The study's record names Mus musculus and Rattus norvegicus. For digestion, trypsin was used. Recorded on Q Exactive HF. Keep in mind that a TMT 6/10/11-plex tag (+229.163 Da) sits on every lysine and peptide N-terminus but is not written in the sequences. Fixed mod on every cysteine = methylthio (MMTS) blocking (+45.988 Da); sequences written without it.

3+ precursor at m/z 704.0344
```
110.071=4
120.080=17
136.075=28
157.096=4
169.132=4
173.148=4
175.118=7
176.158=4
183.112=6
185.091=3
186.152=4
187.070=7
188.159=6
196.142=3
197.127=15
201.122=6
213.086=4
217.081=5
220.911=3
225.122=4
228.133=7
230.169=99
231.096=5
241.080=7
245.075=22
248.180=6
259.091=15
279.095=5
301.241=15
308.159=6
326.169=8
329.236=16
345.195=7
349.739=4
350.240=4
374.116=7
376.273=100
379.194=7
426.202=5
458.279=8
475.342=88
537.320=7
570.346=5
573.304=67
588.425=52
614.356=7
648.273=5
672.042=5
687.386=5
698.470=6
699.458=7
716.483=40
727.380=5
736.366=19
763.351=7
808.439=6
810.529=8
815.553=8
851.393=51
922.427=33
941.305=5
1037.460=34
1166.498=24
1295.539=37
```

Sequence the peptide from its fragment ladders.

From precursor m/z 704.0344 and charge 3+, the neutral mass comes to 2109.081 Da.

y ions in order from the C-terminus, measured from water plus a proton (19.018):
y1 376.273: +357.255 = K(+229.16)
y2 475.342: +99.069 = V
y3 588.425: +113.083 = L/I
y4 716.483: +128.058 = Q
y5 815.553: +99.070 = V
Last y ion to whole peptide (MH+): 1294.54 = an unresolved gap

Reading from the N-terminal end, the b series starts at a proton (1.007):
b1 329.236: +328.229 = V with the terminal +229.16
b2 458.279: +129.043 = E
b3 573.304: +115.025 = D
b4 736.366: +163.062 = Y
b5 851.393: +115.027 = D
b6 922.427: +71.034 = A
b7 1037.460: +115.033 = D
b8 1166.498: +129.038 = E
b9 1295.539: +129.041 = E

VEDYDADEEVQLVK is the matched peptide, and its calculated mass is 2109.088 Da. The ladders do not distinguish L from I.

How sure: secure
Labelled peaks:
376.273 → y1
230.169 → whole tag
475.342 → y2
573.304 → b3
588.425 → y3
851.393 → b5
716.483 → y4
1295.539 → b9
1037.460 → b7
922.427 → b6
136.075 → imm Y
1166.498 → b8
245.075 → internal-ED
736.366 → b4
329.236 → b1
259.091 → internal-EE
301.241 → a1
458.279 → b2
815.553 → y5
228.133 → internal-VQ
699.458 → y4-NH3
374.116 → internal-DEE
241.080 → internal-EE-H2O
187.070 → internal-DA
537.320 → y7++
698.470 → y4-H2O
217.081 → internal-ED-CO
231.096 → internal-EE-CO
279.095 → internal-DY